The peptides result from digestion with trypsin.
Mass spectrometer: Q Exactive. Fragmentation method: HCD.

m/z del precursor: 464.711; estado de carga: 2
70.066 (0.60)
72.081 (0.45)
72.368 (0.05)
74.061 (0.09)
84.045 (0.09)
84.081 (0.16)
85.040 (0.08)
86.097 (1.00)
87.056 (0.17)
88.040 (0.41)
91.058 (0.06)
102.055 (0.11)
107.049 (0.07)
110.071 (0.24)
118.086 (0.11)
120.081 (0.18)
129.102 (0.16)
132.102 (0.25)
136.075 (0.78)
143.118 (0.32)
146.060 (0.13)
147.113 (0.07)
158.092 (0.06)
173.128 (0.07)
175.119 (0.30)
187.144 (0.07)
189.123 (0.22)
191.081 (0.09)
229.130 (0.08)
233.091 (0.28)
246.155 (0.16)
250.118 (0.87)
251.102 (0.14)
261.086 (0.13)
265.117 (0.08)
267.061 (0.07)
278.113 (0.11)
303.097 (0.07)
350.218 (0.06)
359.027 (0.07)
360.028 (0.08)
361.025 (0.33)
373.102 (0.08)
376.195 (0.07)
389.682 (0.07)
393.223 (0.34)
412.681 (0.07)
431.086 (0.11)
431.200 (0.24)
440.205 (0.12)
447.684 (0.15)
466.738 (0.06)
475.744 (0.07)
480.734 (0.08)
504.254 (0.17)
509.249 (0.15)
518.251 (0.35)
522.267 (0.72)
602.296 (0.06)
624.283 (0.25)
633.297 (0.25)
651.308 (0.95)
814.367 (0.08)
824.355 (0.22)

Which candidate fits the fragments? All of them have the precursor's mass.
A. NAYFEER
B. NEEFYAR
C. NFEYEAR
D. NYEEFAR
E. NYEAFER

Answer: D, NYEEFAR. Series b and y, matched ions: 2 for A, 3 for B, 3 for C, 7 for D and 5 for E.

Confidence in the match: very strong
Identified fragments:
* 84.05 = immonium E-H2O
* 87.06 = a1
* 102.06 = immonium E
* 120.08 = immonium F
* 136.08 = immonium Y
* 158.09 = y1-NH3
* 175.12 = y1
* 229.13 = y2-NH3
* 246.16 = y2
* 250.12 = a2
* 261.09 = b2-NH3
* 278.11 = b2
* 376.20 = y3-NH3
* 393.22 = y3
* 504.25 = y4-H2O
* 522.27 = y4
* 633.30 = y5-H2O
* 651.31 = y5
* 814.37 = y6